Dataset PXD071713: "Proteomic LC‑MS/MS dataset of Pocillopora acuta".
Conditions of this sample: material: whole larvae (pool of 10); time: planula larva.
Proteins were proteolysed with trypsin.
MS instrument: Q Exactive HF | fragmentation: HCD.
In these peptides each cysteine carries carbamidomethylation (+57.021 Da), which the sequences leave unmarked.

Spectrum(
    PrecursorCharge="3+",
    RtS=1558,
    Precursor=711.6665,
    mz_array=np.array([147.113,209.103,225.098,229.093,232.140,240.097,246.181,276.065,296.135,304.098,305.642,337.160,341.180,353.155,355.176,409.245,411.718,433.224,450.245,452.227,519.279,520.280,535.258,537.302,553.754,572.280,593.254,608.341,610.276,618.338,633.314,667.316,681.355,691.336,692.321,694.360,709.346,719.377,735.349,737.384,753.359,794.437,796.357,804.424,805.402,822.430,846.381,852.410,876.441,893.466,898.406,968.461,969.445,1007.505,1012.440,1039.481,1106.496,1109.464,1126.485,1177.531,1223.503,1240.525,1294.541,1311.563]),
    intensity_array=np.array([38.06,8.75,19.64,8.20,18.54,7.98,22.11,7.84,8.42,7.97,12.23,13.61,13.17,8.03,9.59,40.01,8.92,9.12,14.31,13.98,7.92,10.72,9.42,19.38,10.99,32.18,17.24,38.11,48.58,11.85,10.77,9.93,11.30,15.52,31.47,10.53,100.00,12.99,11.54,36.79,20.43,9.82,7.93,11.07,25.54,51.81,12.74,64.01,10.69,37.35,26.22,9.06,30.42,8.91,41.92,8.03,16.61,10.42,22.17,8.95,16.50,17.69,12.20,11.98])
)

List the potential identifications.
QAHLCVLANNCDEAQYVK, probability 0.99

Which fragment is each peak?
y1 (147.113) | y2 (246.181) | y3 (409.245) | y4 (537.302) | y5 (608.341) | y6 (737.384) | y7 (852.410) | y8 (1012.440) | y9 (1126.485) | y10 (1240.525) | y11 (1311.563) | b3 (337.160) | b4 (450.245) | b5 (610.276) | b5²⁺ (305.642) | b6 (709.346) | b6²⁺ (355.176) | b7 (822.430) | b7²⁺ (411.718) | b8 (893.466) | b9 (1007.505) | y4-NH3 (520.280) | y6-H2O (719.377) | y9-NH3 (1109.464) | y10-NH3 (1223.503) | y11-NH3 (1294.541) | y13-H2O²⁺ (753.359) | b4-NH3 (433.224) | b5-NH3 (593.254) | b6-H2O (691.336) | b6-NH3 (692.321) | b7-H2O (804.424) | b7-NH3 (805.402) | b8-NH3 (876.441) | a7 (794.437) | int AH (209.103) | int NN (229.093) | int CD (276.065)

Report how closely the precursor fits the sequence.
The calculated value is m/z 711.6666, and the resulting error is -0.1 ppm.